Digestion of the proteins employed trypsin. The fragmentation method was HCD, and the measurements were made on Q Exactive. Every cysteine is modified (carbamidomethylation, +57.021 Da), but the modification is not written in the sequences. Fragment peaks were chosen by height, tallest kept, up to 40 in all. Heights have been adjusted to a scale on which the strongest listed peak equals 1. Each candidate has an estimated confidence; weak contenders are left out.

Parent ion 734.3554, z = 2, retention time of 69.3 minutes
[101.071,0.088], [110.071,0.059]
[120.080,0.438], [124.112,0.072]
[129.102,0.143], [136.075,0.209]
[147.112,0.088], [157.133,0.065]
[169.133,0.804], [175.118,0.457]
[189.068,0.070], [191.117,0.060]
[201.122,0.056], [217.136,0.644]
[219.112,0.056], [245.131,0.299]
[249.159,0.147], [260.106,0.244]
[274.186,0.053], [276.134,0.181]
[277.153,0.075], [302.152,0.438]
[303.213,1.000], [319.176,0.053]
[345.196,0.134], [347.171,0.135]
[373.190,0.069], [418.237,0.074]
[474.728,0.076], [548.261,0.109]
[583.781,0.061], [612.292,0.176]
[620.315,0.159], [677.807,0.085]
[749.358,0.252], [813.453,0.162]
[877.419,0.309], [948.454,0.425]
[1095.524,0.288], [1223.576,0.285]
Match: LMGAFAQEMADKR (confidence 0.99)
Elemental formula: C62H102N18O19S2; Calculated mass: 1466.7010 Da; Bonds covered: 11 of 12
Marked peaks:
[101.071,0.088] [imm(Q)], [110.071,0.059] [none]
[120.080,0.438] [imm(F)], [124.112,0.072] [none]
[129.102,0.143] [none], [136.075,0.209] [none]
[147.112,0.088] [none], [157.133,0.065] [none]
[169.133,0.804] [none], [175.118,0.457] [y1]
[189.068,0.070] [MG internal], [191.117,0.060] [AF-CO internal]
[201.122,0.056] [none], [217.136,0.644] [a2]
[219.112,0.056] [AF internal], [245.131,0.299] [b2]
[249.159,0.147] [none], [260.106,0.244] [MGA internal]
[274.186,0.053] [none], [276.134,0.181] [GAF internal]
[277.153,0.075] [none], [302.152,0.438] [b3]
[303.213,1.000] [y2], [319.176,0.053] [none]
[345.196,0.134] [a4], [347.171,0.135] [FAQ internal]
[373.190,0.069] [b4], [418.237,0.074] [y3]
[474.728,0.076] [y8++], [548.261,0.109] [y9++]
[583.781,0.061] [y10++], [612.292,0.176] [y11++]
[620.315,0.159] [y5], [677.807,0.085] [y12++]
[749.358,0.252] [y6], [813.453,0.162] [none]
[877.419,0.309] [y7], [948.454,0.425] [y8]
[1095.524,0.288] [y9], [1223.576,0.285] [y11]